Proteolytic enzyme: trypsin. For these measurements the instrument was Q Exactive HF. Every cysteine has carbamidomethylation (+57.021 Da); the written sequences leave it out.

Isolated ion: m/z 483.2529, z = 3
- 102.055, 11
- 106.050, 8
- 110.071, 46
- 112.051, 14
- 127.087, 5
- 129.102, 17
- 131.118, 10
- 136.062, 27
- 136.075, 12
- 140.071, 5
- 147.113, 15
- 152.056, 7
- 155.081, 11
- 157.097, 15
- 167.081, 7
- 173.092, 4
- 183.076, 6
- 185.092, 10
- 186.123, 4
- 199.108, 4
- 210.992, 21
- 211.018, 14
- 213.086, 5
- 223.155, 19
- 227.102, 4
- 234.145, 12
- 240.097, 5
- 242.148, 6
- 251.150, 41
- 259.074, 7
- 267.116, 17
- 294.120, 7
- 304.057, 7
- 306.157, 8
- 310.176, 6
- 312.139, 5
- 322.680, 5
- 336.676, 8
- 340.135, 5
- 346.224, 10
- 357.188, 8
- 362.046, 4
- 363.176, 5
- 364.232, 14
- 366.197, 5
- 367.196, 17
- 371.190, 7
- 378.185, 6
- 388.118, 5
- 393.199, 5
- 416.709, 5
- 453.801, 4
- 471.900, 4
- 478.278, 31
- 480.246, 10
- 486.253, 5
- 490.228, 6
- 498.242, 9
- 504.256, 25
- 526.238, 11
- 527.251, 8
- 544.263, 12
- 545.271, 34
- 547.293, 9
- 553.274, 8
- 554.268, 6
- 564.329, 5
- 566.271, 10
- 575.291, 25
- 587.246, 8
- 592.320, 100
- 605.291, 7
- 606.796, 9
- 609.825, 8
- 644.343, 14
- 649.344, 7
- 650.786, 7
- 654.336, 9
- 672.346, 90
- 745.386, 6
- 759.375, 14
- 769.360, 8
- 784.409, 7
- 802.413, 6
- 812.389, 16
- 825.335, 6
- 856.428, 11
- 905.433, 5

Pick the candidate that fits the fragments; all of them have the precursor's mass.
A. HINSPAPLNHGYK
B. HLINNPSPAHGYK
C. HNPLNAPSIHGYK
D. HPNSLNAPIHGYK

B, HLINNPSPAHGYK.

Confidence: 0.99
Annotated peaks: 592.320 (b5); 672.346 (y6); 110.071 (immonium H); 251.150 (b2); 478.278 (b4); 575.291 (y5); 504.256 (y4); 223.155 (a2); 367.196 (y3); 129.102 (y1-H2O); 157.097 (int(PS-CO)); 147.113 (y1); 364.232 (b3); 759.375 (y7); 136.075 (immonium Y); 526.238 (int(PAHGY)); 856.428 (y8); 185.092 (int(PS)); 346.224 (b3-H2O); 336.676 (y6++); 306.157 (int(PAH)); 167.081 (int(PS-H2O)); 371.190 (y7-H2O++); 310.176 (y2); 564.329 (a5); 363.176 (int(PAHG))